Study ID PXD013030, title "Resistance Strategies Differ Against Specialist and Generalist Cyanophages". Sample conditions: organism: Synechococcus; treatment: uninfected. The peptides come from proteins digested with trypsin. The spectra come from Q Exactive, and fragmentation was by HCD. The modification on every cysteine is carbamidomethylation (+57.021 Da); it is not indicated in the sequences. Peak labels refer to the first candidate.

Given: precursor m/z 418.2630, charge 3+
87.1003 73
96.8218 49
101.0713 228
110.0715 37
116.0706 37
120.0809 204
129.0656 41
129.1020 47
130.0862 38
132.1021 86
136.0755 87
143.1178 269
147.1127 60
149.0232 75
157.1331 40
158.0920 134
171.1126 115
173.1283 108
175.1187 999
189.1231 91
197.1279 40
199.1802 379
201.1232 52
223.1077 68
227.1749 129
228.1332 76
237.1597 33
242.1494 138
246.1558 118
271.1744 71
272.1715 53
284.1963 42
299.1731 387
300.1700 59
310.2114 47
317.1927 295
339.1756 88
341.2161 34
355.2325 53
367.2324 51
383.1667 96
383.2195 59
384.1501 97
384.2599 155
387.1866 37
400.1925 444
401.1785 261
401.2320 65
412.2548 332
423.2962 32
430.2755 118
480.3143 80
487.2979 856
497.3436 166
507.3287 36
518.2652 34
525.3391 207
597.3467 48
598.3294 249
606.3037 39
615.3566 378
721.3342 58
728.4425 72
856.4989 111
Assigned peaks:
  175.1187 y1 +R
  246.1558 y2 +A
  317.1927 y3 +A
  430.2755 y4 +L
  487.2979 y5 +G
  615.3566 y6 +Q
  728.4425 y7 +I
  856.4989 y9 +GA
  227.1749 b2 +II
  284.1963 b3 +G
  525.3391 b6 +IGA
  158.0920 y1-NH3
  300.1700 y3-NH3
  598.3294 y6-NH3
  507.3287 b6-H2O
  199.1802 a2
  497.3436 a6
  412.2548 p-H2O^3
  129.0656 GA internal
  143.1178 IG-CO internal
  171.1126 IG internal
  228.1332 GIG internal
  242.1494 IQ internal
  299.1731 IQG internal
  341.2161 IGIG internal
  355.2325 IGAI internal
  101.0713 Q immonium
Top candidate: IIGIGAIQGLAAR (99%)
Elemental formula: C56H101N17O15; Mass error: +0.7 ppm; Bonds covered: 10 of 12; Specificity: one end was not made by the enzyme; Order not fixed by the main ion series: G5-A6